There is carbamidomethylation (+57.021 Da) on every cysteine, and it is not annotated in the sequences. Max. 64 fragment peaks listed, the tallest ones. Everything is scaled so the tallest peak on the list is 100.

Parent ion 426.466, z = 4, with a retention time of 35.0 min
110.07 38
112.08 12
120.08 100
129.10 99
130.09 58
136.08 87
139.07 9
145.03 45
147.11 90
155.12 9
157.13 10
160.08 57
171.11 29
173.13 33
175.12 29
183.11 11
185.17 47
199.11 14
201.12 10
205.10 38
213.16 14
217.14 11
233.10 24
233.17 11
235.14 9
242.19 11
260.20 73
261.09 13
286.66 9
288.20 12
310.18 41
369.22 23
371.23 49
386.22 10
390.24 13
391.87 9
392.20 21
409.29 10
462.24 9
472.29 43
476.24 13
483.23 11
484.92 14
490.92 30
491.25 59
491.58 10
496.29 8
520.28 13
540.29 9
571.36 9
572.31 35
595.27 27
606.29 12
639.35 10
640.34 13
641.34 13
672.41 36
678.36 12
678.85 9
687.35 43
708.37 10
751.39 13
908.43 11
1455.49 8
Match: MTPSKIHMQEMELK
Match probability: 0.90
Alternative assignments: none
Modifications: none | Chemical formula: C72H123N19O22S3 | Calculated monoisotopic mass: 1701.8252 Da | Bonds covered: 6 of 13 | From protein: RalBP1-associated Eps domain-containing protein 1 (REPS1, Q96D71) | Position in protein: 458-471 | Observed mass: 1701.835 Da
Peaks accounted for:
m/z 129.10: y1-H2O
m/z 147.11: y1
m/z 260.20: y2
m/z 130.09: y1-NH3
m/z 371.23: y3-H2O
m/z 687.35: y11^2
m/z 205.10: a2
m/z 110.07: H immonium
m/z 490.92: y12^3
m/z 233.10: b2
m/z 520.28: y4
m/z 908.43: y7
m/z 242.19: y2-H2O
m/z 678.85: y11-NH3^2

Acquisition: The sample was taken from Homo sapiens. Protease used: trypsin. Method used for fragmentation: HCD.